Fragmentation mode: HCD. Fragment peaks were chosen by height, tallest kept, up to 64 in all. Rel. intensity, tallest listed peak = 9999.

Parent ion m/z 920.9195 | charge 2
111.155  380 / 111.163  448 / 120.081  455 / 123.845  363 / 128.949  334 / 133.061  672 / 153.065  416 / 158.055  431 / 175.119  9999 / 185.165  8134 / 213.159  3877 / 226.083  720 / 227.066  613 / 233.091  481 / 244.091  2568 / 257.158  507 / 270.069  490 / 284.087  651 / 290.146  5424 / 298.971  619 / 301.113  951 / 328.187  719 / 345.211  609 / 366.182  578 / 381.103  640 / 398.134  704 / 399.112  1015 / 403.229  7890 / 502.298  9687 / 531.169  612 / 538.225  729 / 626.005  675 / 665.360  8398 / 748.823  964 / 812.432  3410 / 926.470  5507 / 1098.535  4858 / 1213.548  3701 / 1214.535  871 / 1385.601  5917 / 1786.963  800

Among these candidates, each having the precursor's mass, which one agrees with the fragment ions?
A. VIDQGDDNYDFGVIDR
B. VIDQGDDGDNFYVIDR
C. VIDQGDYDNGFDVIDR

Select B (VIDQGDDGDNFYVIDR). Matched b and y ions stand at 9 for A, 11 for B and 8 for C.

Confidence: confident
Annotation: y1 at 175.119; y2 at 290.146; y3 at 403.229; y4 at 502.298; y5 at 665.360; y6 at 812.432; y7 at 926.470; y10 at 1213.548; y12 at 1385.601; b2 at 213.159; b3 at 328.187; y13-NH3(2+) at 748.823; a2 at 185.165; DQ internal at 244.091; DQG internal at 301.113; imm. F at 120.081